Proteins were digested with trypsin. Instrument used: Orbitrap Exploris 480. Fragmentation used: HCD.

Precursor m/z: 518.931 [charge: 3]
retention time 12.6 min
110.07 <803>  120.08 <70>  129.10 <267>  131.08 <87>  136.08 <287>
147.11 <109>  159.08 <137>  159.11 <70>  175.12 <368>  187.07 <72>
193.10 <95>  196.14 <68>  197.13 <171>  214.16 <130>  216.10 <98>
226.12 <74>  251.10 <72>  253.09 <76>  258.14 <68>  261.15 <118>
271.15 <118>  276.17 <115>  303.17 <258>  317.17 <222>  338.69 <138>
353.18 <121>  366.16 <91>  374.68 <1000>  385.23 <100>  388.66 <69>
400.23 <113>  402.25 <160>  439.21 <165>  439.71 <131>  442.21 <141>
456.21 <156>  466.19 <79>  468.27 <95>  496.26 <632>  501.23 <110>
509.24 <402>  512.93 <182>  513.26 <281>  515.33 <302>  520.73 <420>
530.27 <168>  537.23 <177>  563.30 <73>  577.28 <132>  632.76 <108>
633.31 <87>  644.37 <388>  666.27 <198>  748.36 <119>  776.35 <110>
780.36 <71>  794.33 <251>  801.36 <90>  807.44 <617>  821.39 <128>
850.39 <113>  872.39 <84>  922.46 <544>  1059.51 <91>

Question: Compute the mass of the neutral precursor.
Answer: 1553.771 Da, obtained as 3 × (m/z − 1.00728).

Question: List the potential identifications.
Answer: RNPQHDYELVQR
Certainty: almost certain, 99%

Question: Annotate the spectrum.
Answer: 110.07 is immonium H | 136.08 is immonium Y | 175.12 is y1 | 226.12 is int. PQ | 253.09 is int. HD | 271.15 is b2 | 317.17 is b5++ | 366.16 is b6-NH3++ | 374.68 is b6++ | 402.25 is y3 | 456.21 is b7++ | 468.27 is a4 | 496.26 is b4 | 512.93 is prec-H2O+++ | 513.26 is prec-NH3+++ | 515.33 is y4 | 520.73 is b8++ | 530.27 is y8++ | 577.28 is b9++ | 644.37 is y5 | 807.44 is y6 | 922.46 is y7

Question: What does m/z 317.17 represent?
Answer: That peak, m/z 317.17, is b5++: the first 5 residues (RNPQH), charge 2+.